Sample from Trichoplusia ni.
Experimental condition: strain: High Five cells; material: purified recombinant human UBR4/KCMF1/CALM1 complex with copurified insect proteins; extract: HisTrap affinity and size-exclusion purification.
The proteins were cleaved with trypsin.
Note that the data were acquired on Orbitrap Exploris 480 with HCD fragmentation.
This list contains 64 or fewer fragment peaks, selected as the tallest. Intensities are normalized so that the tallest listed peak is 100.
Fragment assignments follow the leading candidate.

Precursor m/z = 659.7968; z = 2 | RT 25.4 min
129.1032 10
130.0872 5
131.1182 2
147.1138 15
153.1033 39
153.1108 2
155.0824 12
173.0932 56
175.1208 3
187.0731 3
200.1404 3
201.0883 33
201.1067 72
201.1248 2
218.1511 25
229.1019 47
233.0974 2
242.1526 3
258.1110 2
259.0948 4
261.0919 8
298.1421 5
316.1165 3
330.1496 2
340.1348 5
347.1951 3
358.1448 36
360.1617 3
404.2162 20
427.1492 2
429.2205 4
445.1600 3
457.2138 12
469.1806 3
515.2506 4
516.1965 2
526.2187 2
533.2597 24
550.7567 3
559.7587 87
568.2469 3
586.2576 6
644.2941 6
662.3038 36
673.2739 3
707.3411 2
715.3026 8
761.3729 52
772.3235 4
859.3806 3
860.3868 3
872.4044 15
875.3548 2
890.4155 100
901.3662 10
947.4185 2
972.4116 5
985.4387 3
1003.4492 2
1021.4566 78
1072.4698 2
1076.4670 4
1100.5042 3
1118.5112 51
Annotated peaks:
mz,ion
129.1032,y1-H2O
130.0872,y1-NH3
147.1138,y1
173.0932,a2
187.0731,internal EG
200.1404,y2-H2O
201.0883,b2
201.1067,internal PM-CO
201.1248,y2-NH3
218.1511,y2
229.1019,internal PM
233.0974,internal ME-CO
258.1110,internal GEA
259.0948,internal EE
261.0919,internal ME
298.1421,b3
316.1165,internal EEG
340.1348,internal EPM-H2O
347.1951,y3
358.1448,internal EPM
360.1617,internal MEV
404.2162,y4
445.1600,internal EEGE
457.2138,internal PMEV
515.2506,y5-H2O
533.2597,y5
550.7567,y10-H2O++
559.7587,y10++
586.2576,internal PMEVE
644.2941,y6-H2O
662.3038,y6
715.3026,internal PMEVEE
761.3729,y7
872.4044,y8-H2O
890.4155,y8
972.4116,b9
1003.4492,y9-H2O
1021.4566,y9
1100.5042,y10-H2O
1118.5112,y10
Match: AEPMEVEEGEAK
How sure: 99%
Modified residues: none
Formula: C54H87N13O23S
Monoisotopic mass: 1317.5758 Da
Precursor mass error: +2.4 ppm
Matched intensity: 88%
Protein's organism: Trichoplusia ni
Order not shown by the fragments: A1-E2